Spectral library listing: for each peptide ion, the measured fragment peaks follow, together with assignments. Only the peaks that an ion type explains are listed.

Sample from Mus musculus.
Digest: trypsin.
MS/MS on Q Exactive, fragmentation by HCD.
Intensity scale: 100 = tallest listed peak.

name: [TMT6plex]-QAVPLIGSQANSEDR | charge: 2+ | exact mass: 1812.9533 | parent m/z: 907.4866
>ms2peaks
[112.087,1] (R-NH3 immonium)
[158.093,3] (y1-NH3)
[175.119,26] (y1)
[183.150,3] (internal-PL-CO)
[211.144,2] (internal-PL)
[230.170,58] (intact tag)
[273.119,1] (y2-NH3)
[290.146,8] (y2)
[330.234,27] (a1)
[358.229,69] (b1)
[401.271,19] (a2)
[429.266,100] (b2)
[500.340,18] (a3)
[528.335,47] (b3)
[603.237,3] (y5-NH3)
[691.302,2] (y6)
[710.475,1] (a5)
[738.470,6] (b5)
[851.553,2] (b6)
[890.571,2] (b7-H2O)
[963.416,7] (y9)
[1076.497,2] (y10)
[1189.571,1] (y11)
[1268.624,3] (y12-H2O)
[1269.616,4] (y12-NH3)
[1286.633,26] (y12)
[1287.638,28] (y12 isotope)
[1385.700,3] (y13)
[1456.736,3] (y14)
[1457.736,4] (y14 isotope)
ID confidence: confident, 99%

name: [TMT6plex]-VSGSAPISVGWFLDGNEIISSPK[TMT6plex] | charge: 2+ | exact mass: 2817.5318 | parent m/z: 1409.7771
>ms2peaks
[120.081,7] (F immonium)
[159.092,10] (W immonium)
[183.150,8] (internal-PI-CO)
[201.124,2] (internal-IS)
[211.145,3] (internal-PI)
[216.114,3] (internal-GW-CO)
[230.171,100] (intact tag)
[244.108,5] (internal-GW)
[280.167,6] (internal-PIS-H2O)
[298.176,5] (internal-PIS)
[301.114,3] (internal-GNE)
[301.244,24] (a1)
[329.239,29] (b1)
[376.276,28] (y1)
[388.276,4] (a2)
[416.141,3] (internal-DGNE)
[416.271,18] (b2)
[445.298,3] (a3)
[455.282,2] (b3-H2O)
[473.294,20] (b3)
[473.330,86] (y2)
[532.330,26] (a4)
[542.314,9] (b4-H2O)
[542.352,3] (y3-H2O)
[560.325,53] (b4)
[560.363,15] (y3)
[603.367,21] (a5)
[613.351,9] (b5-H2O)
[629.383,3] (y4-H2O)
[631.362,53] (b5)
[647.393,29] (y4)
[728.413,8] (b6)
[760.478,12] (y5)
[813.503,9] (a7)
[841.498,15] (b7)
[873.562,5] (y6)
[900.534,3] (a8)
[910.521,9] (b8-H2O)
[928.530,15] (b8)
[999.605,3] (a9)
[1009.586,5] (b9-H2O)
[1027.602,4] (b9)
[1084.621,5] (b10)
[1173.667,5] (y9)
[1270.697,2] (b11)
[1288.697,2] (y10)
[1417.767,2] (b12)
ID confidence: confident, 99%

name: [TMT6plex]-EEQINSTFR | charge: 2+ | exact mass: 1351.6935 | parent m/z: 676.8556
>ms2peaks
[102.056,8] (E immonium)
[112.087,11] (R-NH3 immonium)
[120.081,61] (F immonium)
[158.093,34] (y1-NH3)
[175.119,85] (y1)
[184.072,6] (internal-NS-H2O)
[202.083,8] (internal-NS)
[221.129,15] (internal-TF-CO)
[228.135,6] (internal-IN)
[230.171,88] (intact tag)
[240.098,9] (internal-EQ-H2O)
[249.124,6] (internal-TF)
[258.109,9] (internal-EQ)
[305.161,23] (y2-NH3)
[322.188,13] (y2)
[331.218,36] (a1)
[359.213,46] (b1)
[460.261,16] (a2)
[488.256,51] (b2)
[510.269,10] (y4)
[588.319,18] (a3)
[607.282,11] (y5-NH3)
[616.315,100] (b3)
[624.309,12] (y5)
[668.343,11] (prec-NH3 2+)
[668.845,12] (prec-NH3 2+ isotope)
[701.405,12] (a4)
[729.398,39] (b4)
[737.395,10] (y6)
[843.442,35] (b5)
[865.454,24] (y7)
[902.477,9] (a6)
[912.465,13] (b6-H2O)
[930.473,16] (b6)
[994.496,25] (y8)
[1003.526,6] (a7)
[1013.512,13] (b7-H2O)
[1031.520,6] (b7)
ID confidence: confident, 99%

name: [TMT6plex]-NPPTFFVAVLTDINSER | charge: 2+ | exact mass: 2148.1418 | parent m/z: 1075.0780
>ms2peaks
[120.081,17] (F immonium)
[158.093,5] (y1-NH3)
[171.113,2] (internal-VA)
[175.119,27] (y1)
[181.098,7] (internal-PT-H2O)
[199.108,4] (internal-PT)
[230.171,100] (intact tag)
[278.150,5] (internal-PPT-H2O)
[296.161,7] (internal-PPT)
[316.219,39] (a1)
[328.166,5] (internal-PTF-H2O)
[344.214,80] (b1)
[346.177,3] (internal-PTF)
[391.194,4] (y3)
[441.267,9] (b2)
[443.229,6] (internal-PPTF)
[465.250,6] (internal-FFVA)
[488.210,5] (y4-NH3)
[505.237,2] (y4)
[590.298,6] (internal-PPTFF)
[618.321,45] (y5)
[639.368,4] (b4)
[689.367,5] (internal-PPTFFV)
[733.345,5] (y6)
[834.396,5] (y7)
[903.473,5] (y16 2+)
[933.504,6] (b6)
[947.481,8] (y8)
[1046.550,7] (y9)
[1117.585,8] (y10)
[1118.590,9] (y10 isotope)
[1216.654,5] (y11)
[1217.663,6] (y11 isotope)
[1363.723,6] (y12)
[1510.784,2] (y13)
[1805.933,6] (y16)
ID confidence: confident, 99%

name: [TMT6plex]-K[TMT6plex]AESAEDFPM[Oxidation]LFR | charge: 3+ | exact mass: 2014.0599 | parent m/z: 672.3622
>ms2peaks
[112.087,3] (R-NH3 immonium)
[120.081,23] (F immonium)
[158.093,8] (y1-NH3)
[175.119,33] (y1)
[230.171,37] (intact tag)
[245.096,3] (internal-PM[Oxidation])
[294.218,9] (b1 2+)
[305.161,8] (y2-NH3)
[322.188,3] (y2)
[329.736,4] (b2 2+)
[394.258,27] (b3 2+)
[418.244,3] (y3-NH3)
[435.272,4] (y3)
[437.774,12] (b4 2+)
[473.293,10] (b5 2+)
[518.308,4] (y4-CH4SO)
[537.814,13] (b6 2+)
[586.321,6] (b7-H2O 2+)
[587.428,4] (b1)
[595.328,100] (b7 2+)
[615.362,15] (y5-CH4SO)
[651.028,40] (prec-CH4SO 3+)
[668.862,28] (b8 2+)
[717.388,6] (b9 2+)
[762.430,38] (y6-CH4SO)
[877.458,5] (y7-CH4SO)
[1164.567,4] (y10-CH4SO)
[1189.650,5] (b7)
ID confidence: confident, 99%